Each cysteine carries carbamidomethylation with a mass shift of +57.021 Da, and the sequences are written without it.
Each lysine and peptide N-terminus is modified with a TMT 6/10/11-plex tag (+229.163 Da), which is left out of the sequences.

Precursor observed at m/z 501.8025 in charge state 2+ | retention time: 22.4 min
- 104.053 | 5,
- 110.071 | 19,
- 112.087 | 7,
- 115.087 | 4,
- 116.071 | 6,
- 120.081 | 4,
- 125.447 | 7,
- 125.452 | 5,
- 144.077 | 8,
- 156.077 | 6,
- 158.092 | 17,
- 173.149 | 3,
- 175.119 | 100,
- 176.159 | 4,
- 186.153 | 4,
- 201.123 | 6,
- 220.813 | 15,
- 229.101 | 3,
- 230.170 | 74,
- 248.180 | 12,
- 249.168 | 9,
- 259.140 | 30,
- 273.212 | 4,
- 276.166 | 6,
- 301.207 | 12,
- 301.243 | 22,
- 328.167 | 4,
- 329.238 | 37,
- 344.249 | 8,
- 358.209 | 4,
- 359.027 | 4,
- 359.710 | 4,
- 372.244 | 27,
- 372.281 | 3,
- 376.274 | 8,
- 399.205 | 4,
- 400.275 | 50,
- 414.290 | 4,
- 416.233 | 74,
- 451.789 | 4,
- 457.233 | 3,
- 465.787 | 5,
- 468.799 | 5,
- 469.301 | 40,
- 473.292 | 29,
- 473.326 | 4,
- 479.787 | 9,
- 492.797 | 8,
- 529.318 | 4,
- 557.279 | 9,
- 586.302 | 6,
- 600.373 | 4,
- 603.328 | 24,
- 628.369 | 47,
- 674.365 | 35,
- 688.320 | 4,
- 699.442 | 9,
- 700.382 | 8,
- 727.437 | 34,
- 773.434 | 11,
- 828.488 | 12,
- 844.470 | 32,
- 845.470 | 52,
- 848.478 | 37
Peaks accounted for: y1 = 175.12, y2 = 276.17, y5 = 603.33, y6 = 674.37, b1 = 329.24, b2 = 400.28, b4 = 628.37, b5 = 727.44, b6 = 828.49, y1-NH3 = 158.09, y2-NH3 = 259.14, y3-NH3 = 358.21, y5-NH3 = 586.30, a1 = 301.24, a2 = 372.28, a4 = 600.37, a5 = 699.44, parent-H2O++ = 492.80, internal VT = 201.12, internal PM = 229.10, internal PMV = 328.17, internal APMV = 399.21, Imm-M = 104.05, Imm-R-NH3 = 112.09, tag ion = 230.17
Rank 1: VAPMVTR
Confidence: 0.95
Modified residues: only the fixed ones | Chemical formula: C41[13C]4H80N11[15N]O11S | Error: +1.0 ppm | Bonds covered: 5 of 6 | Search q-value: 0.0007

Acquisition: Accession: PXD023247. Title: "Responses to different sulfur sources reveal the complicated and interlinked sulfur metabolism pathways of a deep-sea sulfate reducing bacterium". The origin of the sample is Oceanidesulfovibrio marinus. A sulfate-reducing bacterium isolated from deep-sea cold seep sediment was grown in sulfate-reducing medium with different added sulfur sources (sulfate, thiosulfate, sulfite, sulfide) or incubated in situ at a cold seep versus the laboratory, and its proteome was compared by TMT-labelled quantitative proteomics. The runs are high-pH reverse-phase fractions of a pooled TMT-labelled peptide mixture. Experimental condition: run type: fraction series; strain: CS1; material: cells. The peptides come from proteins digested with trypsin. Spectra were acquired by HCD fragmentation; the instrument was Q Exactive Plus.